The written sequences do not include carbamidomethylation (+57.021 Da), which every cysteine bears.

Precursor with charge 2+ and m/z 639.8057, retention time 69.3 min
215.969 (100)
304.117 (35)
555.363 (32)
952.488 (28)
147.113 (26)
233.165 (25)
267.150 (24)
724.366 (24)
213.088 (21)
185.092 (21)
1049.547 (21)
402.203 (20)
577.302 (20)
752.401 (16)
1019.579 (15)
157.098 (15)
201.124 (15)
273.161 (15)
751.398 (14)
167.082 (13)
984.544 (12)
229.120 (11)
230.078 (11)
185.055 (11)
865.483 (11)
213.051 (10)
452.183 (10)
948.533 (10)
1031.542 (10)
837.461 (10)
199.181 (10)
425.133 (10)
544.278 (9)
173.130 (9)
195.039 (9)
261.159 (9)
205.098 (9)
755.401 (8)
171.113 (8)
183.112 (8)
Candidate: DNPDLFAVMEK, probability 99%
Mass error: +0.5 ppm | Matched intensity: 26% | Backbone bonds with an ion: 6 of 10 | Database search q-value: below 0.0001 | Organism: Bos taurus
Annotated peaks: 147.11 [y1] | 577.30 [y5] | 724.37 [y6] | 837.46 [y7] | 952.49 [y8] | 1049.55 [y9] | 230.08 [b2] | 1031.54 [y9-H2O] | 213.05 [b2-NH3] | 425.13 [b4-NH3] | 544.28 [internal PDLFA]

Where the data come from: The sample material stems from Bos taurus. Frozen pituitary tissue was bead-homogenised and the protein extracted, then digested with the PreOmics iST kit. Label-free LC-MS/MS used an M-Class UPLC coupled to a Q Exactive HF-X in random order. Proteins were quantified with MaxQuant. Peptides were generated by digestion with trypsin. Fragmentation | HCD.